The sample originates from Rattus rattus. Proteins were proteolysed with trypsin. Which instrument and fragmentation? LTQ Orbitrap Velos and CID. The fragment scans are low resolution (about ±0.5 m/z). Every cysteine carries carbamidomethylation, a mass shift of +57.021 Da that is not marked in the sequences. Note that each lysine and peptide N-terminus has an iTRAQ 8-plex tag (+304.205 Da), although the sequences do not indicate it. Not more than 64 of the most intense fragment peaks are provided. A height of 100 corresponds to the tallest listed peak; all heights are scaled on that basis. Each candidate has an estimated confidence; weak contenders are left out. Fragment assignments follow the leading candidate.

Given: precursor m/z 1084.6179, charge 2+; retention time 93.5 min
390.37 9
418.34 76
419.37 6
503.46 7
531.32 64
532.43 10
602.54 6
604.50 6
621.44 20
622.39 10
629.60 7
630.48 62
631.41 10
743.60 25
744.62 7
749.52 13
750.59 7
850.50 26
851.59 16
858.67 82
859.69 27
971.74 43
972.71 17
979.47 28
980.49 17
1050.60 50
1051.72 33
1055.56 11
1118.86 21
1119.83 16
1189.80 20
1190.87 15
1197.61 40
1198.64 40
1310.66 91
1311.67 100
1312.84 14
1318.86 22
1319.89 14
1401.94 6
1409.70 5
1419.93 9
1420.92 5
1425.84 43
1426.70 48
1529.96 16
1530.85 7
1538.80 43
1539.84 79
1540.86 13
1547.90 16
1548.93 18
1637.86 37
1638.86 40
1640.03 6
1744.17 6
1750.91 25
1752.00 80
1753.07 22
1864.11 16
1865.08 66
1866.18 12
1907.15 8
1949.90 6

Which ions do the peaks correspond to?
mz,ion
390.37,a1
418.34,b1
419.37,b1+i
503.46,a2
531.32,b2
532.43,b2+i
602.54,a3
621.44,y5
622.39,y5+i
630.48,b3
631.41,b3+i
743.60,b4
744.62,b4+i
749.52,y6
750.59,y6+i
850.50,y7
851.59,y7+i
858.67,b5
859.69,b5+i
971.74,b6
972.71,b6+i
979.47,y8
980.49,y8+i
1050.60,y9
1051.72,y9+i
1118.86,b7
1119.83,b7+i
1189.80,b8
1190.87,b8+i
1197.61,y10
1310.66,y11
1318.86,b9
1319.89,b9+i
1401.94,b10-H2O
1419.93,b10
1420.92,b10+i
1425.84,y12
1529.96,b11-H2O
1538.80,y13
1547.90,b11
1548.93,b11+i
1637.86,y14
1638.86,y14+i
1744.17,b13
1750.91,y15
1907.15,b14

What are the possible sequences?
1) LLVLDLFAETQPVYSR (confidence 0.99)

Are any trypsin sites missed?
None were missed.